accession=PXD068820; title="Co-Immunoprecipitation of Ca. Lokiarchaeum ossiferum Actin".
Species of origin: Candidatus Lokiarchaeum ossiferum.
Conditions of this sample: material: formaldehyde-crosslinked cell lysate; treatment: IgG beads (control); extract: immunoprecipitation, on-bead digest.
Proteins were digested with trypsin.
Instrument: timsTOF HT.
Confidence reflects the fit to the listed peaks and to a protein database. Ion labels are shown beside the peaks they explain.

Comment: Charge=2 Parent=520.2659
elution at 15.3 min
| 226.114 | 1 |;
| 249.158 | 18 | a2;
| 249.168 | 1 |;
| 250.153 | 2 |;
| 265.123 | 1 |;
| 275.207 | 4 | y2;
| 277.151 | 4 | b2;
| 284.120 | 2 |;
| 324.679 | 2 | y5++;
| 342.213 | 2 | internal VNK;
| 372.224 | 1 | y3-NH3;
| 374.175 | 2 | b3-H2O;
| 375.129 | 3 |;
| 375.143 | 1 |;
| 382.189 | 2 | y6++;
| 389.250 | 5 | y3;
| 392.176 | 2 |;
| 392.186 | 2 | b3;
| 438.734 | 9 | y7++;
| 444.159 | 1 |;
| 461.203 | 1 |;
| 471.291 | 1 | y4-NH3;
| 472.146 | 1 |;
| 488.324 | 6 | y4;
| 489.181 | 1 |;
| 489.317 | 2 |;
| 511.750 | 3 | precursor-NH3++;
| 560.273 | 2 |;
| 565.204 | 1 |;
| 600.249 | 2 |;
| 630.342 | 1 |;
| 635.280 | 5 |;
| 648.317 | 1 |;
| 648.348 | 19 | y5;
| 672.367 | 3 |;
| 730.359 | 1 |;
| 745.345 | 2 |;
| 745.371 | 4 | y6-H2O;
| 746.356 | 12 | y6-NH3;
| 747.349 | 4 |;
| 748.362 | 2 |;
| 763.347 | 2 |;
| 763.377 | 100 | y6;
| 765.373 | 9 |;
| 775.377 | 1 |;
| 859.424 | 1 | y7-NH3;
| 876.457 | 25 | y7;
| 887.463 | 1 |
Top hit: YIDC[Carbamidomethyl]VNKK, probability 0.99
Modifications: carbamidomethylation on C4 | Molecular formula: C45H74N12O14S | Error: +0.4 ppm | Share of listed intensity explained: 81% | Bonds covered: 6 of 7 | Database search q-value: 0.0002 | Protein's organism: Candidatus Lokiarchaeum | Neutral mass: 1038.517 Da | Stretches of unproven order: none